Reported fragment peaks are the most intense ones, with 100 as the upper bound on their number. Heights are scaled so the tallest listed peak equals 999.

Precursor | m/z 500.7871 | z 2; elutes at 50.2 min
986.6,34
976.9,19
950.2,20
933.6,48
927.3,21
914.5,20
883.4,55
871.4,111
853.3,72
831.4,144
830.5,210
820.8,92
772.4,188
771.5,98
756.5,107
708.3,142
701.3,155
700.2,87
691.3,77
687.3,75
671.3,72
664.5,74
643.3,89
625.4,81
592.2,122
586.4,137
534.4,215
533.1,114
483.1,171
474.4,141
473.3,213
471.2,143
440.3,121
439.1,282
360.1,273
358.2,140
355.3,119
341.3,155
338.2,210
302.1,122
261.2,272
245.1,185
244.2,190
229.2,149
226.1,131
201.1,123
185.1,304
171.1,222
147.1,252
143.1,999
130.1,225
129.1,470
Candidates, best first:
#1 GIEDIIVNK | 0.99
Mods: none
Monoisotopic mass: 999.5601 Da
Error: -0.4 ppm
Explained intensity: 40%
Measured neutral mass: 999.560 Da
Order not fixed by the main ion series: G1-I2
Peaks accounted for:
- 147.1: y1 +K
- 261.2: y2 +N
- 360.1: y3 +V
- 473.3: y4 +I
- 586.4: y5 +I
- 701.3: y6 +D
- 830.5: y7 +E
- 171.1: b2 +GI
- 129.1: y1-H2O
- 143.1: a2
- 831.4: y7 iso1

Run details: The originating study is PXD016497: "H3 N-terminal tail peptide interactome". The analysed material came from Xenopus laevis. Enzyme used for proteolysis: trypsin. Recorded with HCD fragmentation (instrument: Orbitrap Fusion). Fragment masses are of low resolution, good to about 0.5 m/z.